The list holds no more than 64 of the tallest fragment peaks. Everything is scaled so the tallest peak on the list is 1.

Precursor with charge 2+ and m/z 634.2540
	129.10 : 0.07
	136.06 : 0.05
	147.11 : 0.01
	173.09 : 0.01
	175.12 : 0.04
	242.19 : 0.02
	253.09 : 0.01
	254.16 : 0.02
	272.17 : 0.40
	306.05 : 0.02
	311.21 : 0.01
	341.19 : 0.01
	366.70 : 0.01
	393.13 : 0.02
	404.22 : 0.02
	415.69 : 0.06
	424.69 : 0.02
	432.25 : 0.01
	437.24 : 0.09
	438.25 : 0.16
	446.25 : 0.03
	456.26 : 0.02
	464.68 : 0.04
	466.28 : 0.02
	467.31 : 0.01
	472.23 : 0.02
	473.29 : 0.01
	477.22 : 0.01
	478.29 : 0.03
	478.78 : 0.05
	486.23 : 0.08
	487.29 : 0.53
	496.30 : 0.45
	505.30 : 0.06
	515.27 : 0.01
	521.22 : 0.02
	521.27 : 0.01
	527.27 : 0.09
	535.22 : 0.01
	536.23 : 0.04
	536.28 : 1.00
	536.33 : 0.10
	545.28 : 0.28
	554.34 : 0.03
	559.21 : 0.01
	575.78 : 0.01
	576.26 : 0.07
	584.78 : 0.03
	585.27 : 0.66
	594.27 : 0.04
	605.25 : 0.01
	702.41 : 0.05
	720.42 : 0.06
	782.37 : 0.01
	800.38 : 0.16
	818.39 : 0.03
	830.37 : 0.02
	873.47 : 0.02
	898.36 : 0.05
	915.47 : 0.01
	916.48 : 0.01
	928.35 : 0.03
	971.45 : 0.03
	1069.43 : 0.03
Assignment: KLS[Phospho]RS[Phospho]PS[Phospho]PR (near certain, 99%)
Modifications: phosphorylation on S3, phosphorylation on S5 and phosphorylation on S7
Precursor error: +0.8 ppm
Residues the ladder does not order: K1-L2, S3-S5, P6-S7
Peak identities:
	129.10 : 0.07 = ?
	136.06 : 0.05 = ?
	147.11 : 0.01 = ?
	173.09 : 0.01 = ?
	175.12 : 0.04 = y1
	242.19 : 0.02 = b2
	253.09 : 0.01 = ?
	254.16 : 0.02 = y2-H2O
	272.17 : 0.40 = y2
	306.05 : 0.02 = ?
	311.21 : 0.01 = b3-H3PO4
	341.19 : 0.01 = y3-H3PO4
	366.70 : 0.01 = ?
	393.13 : 0.02 = ?
	404.22 : 0.02 = ?
	415.69 : 0.06 = ?
	424.69 : 0.02 = ?
	432.25 : 0.01 = ?
	437.24 : 0.09 = ?
	438.25 : 0.16 = y4-H3PO4
	446.25 : 0.03 = ?
	456.26 : 0.02 = ?
	464.68 : 0.04 = y7-H3PO4++
	466.28 : 0.02 = ?
	467.31 : 0.01 = b4-H3PO4
	472.23 : 0.02 = ?
	473.29 : 0.01 = ?
	477.22 : 0.01 = ?
	478.29 : 0.03 = ?
	478.78 : 0.05 = ?
	486.23 : 0.08 = ?
	487.29 : 0.53 = ?
	496.30 : 0.45 = ?
	505.30 : 0.06 = ?
	515.27 : 0.01 = ?
	521.22 : 0.02 = y8-H3PO4++
	521.27 : 0.01 = ?
	527.27 : 0.09 = ?
	535.22 : 0.01 = ?
	536.23 : 0.04 = y4
	536.28 : 1.00 = ?
	536.33 : 0.10 = ?
	545.28 : 0.28 = ?
	554.34 : 0.03 = ?
	559.21 : 0.01 = ?
	575.78 : 0.01 = ?
	576.26 : 0.07 = ?
	584.78 : 0.03 = ?
	585.27 : 0.66 = precursor-H3PO4++
	594.27 : 0.04 = ?
	605.25 : 0.01 = y5-H3PO4
	702.41 : 0.05 = ?
	720.42 : 0.06 = ?
	782.37 : 0.01 = ?
	800.38 : 0.16 = ?
	818.39 : 0.03 = ?
	830.37 : 0.02 = ?
	873.47 : 0.02 = ?
	898.36 : 0.05 = b7-H3PO4
	915.47 : 0.01 = ?
	916.48 : 0.01 = ?
	928.35 : 0.03 = y7-H3PO4
	971.45 : 0.03 = ?
	1069.43 : 0.03 = ?

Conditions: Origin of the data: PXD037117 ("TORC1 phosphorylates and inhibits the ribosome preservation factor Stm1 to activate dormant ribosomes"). The study covers Saccharomyces cerevisiae and Homo sapiens. Instrument = Orbitrap Fusion Lumos.